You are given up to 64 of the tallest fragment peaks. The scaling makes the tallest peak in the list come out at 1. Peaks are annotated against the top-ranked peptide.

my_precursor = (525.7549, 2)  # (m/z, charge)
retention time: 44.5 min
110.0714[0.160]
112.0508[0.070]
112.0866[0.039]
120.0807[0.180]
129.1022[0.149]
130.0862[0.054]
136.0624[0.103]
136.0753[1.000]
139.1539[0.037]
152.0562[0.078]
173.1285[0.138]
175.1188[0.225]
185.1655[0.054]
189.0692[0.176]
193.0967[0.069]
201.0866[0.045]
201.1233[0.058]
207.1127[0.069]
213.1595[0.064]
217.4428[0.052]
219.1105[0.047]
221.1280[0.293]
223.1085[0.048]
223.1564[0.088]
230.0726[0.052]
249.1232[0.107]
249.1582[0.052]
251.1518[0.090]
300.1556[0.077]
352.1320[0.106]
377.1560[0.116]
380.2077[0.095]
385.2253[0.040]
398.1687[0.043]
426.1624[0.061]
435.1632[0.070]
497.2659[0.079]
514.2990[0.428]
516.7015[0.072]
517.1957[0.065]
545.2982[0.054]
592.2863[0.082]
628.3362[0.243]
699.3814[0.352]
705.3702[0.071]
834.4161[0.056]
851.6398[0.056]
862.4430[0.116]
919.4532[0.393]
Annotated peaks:
ion	m/z
y1+ +R	175.12
y4+ +PIE	514.30
y5+ +N	628.34
y6+ +A	699.38
y7+ +Y	862.44
y8+ +G	919.45
b2+ +MG	189.07
b3+ +Y	352.13
y4-NH3+	497.27
imm R-NH3	112.09
imm Y	136.08
Top candidate: MGYANPIER
ID confidence: near certain, 99%
Modified residues: none; Calculated mass: 1049.4964 Da; Precursor mass error: -1.1 ppm; Explained intensity: 50%; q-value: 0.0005; Protein: Tryptophan synthase alpha chain (trpA, Q1LKI4); Location: 100-108; Organism: Cupriavidus metallidurans; Specificity: one end was not made by the enzyme

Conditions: Organism(s): Cupriavidus metallidurans CH34. Sample details: medium: Tris-buffered mineral salt medium with sodium gluconate. Digested with trypsin. The instrument was Orbitrap Exploris 480, and the fragmentation method was HCD.